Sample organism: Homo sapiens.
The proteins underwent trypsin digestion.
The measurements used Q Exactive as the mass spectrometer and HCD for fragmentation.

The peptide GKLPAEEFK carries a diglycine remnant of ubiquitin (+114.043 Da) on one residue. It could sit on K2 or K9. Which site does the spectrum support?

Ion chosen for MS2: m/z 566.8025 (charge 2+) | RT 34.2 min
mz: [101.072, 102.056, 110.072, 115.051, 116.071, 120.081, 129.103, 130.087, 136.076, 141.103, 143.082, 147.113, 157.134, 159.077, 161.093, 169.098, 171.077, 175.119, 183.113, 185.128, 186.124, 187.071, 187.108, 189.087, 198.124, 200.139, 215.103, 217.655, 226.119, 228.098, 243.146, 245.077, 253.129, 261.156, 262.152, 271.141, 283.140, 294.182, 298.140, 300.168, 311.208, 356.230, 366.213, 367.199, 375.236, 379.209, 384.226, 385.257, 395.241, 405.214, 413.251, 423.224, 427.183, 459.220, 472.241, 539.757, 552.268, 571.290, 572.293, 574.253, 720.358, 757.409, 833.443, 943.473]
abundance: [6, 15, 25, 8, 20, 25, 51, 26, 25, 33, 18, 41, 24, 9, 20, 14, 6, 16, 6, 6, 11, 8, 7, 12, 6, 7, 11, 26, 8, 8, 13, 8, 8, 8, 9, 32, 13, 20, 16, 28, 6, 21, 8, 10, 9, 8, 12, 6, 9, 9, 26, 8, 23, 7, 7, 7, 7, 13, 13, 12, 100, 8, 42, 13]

Site = K2; peptide = GK(+114.04)LPAEEFK. The ion evidence from y1+ at 147.113, y6+ at 720.358 and y7+ at 833.443 matches a modified K2 and not a modification on K9.

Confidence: near certain, 99%
Fragment assignments: Imm-E 102.056; Imm-F 120.081; y1-H2O+ 129.103; y1-NH3+ 130.087; y1+ 147.113; b2-NH3+ 283.140; y2+ 294.182; int PAE 298.140; b2+ 300.168; a3+ 385.257; b3-H2O+ 395.241; y3-H2O+ 405.214; b3+ 413.251; y3+ 423.224; int PAEE 427.183; y4+ 552.268; int PAEEF 574.253; y6+ 720.358; y7+ 833.443